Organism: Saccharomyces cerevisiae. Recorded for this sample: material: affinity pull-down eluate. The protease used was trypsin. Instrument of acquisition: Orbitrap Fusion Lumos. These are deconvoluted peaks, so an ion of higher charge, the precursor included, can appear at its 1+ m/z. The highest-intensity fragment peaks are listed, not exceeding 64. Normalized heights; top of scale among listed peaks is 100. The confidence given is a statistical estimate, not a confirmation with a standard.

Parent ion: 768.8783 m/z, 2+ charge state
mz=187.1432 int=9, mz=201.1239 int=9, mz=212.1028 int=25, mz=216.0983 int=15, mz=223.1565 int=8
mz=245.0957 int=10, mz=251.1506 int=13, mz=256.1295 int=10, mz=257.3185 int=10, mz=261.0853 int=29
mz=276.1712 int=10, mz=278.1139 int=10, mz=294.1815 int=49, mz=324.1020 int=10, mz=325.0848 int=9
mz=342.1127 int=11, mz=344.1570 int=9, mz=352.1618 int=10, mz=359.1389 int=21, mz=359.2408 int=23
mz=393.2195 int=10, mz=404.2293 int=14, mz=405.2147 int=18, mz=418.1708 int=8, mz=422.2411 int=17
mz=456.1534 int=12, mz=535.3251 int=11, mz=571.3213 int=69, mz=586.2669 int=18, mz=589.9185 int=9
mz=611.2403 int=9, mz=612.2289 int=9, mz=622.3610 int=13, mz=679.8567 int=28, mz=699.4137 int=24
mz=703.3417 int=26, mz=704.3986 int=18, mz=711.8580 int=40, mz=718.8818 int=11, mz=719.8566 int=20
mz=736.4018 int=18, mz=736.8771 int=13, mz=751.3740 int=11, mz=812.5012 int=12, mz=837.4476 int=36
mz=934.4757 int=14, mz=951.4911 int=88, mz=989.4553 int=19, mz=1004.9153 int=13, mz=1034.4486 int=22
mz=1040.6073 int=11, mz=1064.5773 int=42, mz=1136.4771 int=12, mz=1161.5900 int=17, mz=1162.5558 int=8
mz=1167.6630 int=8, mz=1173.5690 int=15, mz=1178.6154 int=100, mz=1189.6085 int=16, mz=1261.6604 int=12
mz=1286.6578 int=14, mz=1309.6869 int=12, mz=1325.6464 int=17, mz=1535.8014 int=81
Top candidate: NPM[Oxidation]NLNTNSLQFK
Confidence: 0.99
PTMs: oxidation on M3 | Theoretical neutral mass: 1535.7402 Da | Precursor mass error: +1.2 ppm | Matched intensity: 53% | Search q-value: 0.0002 | Protein: ATP-dependent RNA helicase DBP6 (DBP6, P53734) | Observed mass: 1535.742 Da
Fragment annotation: 1178.6154 -> y10+ | 951.4911 -> y8+ | 294.1815 -> y2+ | 1064.5773 -> y9+ | 711.8580 -> y12++ | 837.4476 -> y7+ | 679.8567 -> y12-CH4SO++ | 703.3417 -> y12-NH3++ | 212.1028 -> b2+ | 359.1389 -> b3+ | 586.2669 -> b5+ | 736.4018 -> y6+ | 405.2147 -> y3-NH3+ | 1325.6464 -> y11+ | 1161.5900 -> y10-NH3+ | 422.2411 -> y3+ | 216.0983 -> internal NT | 404.2293 -> y3-H2O+ | 736.8771 -> precursor-CH4SO++ | 622.3610 -> y5+ | 456.1534 -> b4-NH3+ | 1261.6604 -> y11-CH4SO+ | 535.3251 -> y4+ | 342.1127 -> b3-NH3+ | 276.1712 -> y2-H2O+ | 245.0957 -> internal PM[Oxidation] | 201.1239 -> internal SL